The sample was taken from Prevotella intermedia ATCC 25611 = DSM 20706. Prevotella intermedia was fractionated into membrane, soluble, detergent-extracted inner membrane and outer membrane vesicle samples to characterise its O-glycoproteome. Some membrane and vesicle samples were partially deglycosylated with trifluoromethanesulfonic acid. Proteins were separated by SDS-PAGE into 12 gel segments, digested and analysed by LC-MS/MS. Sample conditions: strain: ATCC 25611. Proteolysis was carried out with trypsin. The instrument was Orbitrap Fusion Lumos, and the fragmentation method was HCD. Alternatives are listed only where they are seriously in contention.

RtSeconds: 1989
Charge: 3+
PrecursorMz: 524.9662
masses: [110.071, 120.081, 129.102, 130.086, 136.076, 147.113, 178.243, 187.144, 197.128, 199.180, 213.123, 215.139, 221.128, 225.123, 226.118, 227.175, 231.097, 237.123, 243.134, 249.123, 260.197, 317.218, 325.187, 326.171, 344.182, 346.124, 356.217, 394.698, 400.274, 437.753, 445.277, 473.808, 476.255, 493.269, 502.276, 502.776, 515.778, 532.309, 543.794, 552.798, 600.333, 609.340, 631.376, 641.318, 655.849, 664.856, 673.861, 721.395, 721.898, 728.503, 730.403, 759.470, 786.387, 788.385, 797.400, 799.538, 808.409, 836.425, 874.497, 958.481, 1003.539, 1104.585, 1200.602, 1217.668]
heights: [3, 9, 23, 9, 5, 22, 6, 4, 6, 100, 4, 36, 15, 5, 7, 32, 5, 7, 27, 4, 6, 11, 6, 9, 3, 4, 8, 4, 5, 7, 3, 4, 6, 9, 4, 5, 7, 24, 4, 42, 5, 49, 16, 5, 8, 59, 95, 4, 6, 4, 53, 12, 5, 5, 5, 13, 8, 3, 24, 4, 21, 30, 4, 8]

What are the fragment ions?
y1+ +K (147.113) | y2+ +I (260.197) | y3+ +G (317.218) | y4+ +Q (445.277) | y5+ +S (532.309) | y6+ +V (631.376) | y7+ +K (759.470) | y8+ +D (874.497) | y8++ (437.753) | y9+ +E (1003.539) | y9++ (502.276) | y10+ +T (1104.585) | y10++ (552.798) | y11+ +L (1217.668) | y11++ (609.340) | y12++ +E (673.861) | y13++ +L (730.403) | b2+ +LL (227.175) | b3+ +E (356.217) | y1-H2O+ (129.102) | y1-NH3+ (130.086) | y9-H2O++ (493.269) | y10-H2O++ (543.794) | y11-H2O++ (600.333) | y12-H2O++ (664.856) | y13-H2O++ (721.395) | a2+ (199.180) | int. LT-CO (187.144) | int. LT-H2O (197.128) | int. LT (215.139) | int. LE-H2O (225.123) | int. TE (231.097) | int. LE (243.134) | int. ELT-H2O (326.171) | int. ELT (344.182) | int. TED (346.124) | y9++ iso1 (502.776) | y13-H2O++ iso1 (721.898)

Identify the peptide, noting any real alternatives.
LLELTEDKVSQGIK
Match probability: 0.99
Alternatives: none